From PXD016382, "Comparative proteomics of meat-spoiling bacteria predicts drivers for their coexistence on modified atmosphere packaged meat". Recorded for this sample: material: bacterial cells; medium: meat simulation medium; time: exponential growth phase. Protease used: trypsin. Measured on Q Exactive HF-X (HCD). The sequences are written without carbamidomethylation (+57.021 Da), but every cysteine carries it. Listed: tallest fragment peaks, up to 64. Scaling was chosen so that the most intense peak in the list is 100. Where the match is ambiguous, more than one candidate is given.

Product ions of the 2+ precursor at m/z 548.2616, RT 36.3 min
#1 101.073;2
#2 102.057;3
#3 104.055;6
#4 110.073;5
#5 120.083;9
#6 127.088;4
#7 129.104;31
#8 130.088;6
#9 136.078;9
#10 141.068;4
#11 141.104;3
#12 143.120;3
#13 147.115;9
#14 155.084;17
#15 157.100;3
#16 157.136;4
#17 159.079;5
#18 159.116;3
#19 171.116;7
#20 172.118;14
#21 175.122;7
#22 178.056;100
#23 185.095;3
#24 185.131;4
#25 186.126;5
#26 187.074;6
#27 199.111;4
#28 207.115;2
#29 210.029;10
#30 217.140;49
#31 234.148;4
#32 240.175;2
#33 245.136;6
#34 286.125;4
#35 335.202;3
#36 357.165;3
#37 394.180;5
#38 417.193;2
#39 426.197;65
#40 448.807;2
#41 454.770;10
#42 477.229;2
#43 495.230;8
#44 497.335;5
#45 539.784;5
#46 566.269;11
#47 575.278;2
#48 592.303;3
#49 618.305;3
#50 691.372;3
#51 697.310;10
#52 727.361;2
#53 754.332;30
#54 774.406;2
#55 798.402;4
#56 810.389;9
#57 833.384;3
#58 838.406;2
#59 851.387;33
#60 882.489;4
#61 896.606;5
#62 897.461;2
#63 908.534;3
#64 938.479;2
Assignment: MIPGMATCSK
Reliability: confident, 99%
Modified residues: only the fixed ones; Chemical formula: C44H78N12O14S3; Theoretical neutral mass: 1094.4923 Da; Precursor error: +14.9 ppm; Matched intensity: 51%; Protein: 1,4-dihydroxy-2-naphthoate octaprenyltransferase (menA, A0A1D2KUT6); Residues: 278-287; Species: Brochothrix thermosphacta
Explained peaks: 104.055 = imm M, 127.088 = int. PG-CO, 129.104 = y1-H2O+, 130.088 = y1-NH3+, 147.115 = y1+, 155.084 = int. PG, 217.140 = a2+, 234.148 = y2+, 245.136 = b2+, 286.125 = int. PGM, 357.165 = int. PGMA, 394.180 = y3+, 417.193 = y8-H2O++, 426.197 = y8++, 495.230 = y4+, 566.269 = y5+, 697.310 = y6+, 754.332 = y7+, 833.384 = y8-H2O+, 851.387 = y8+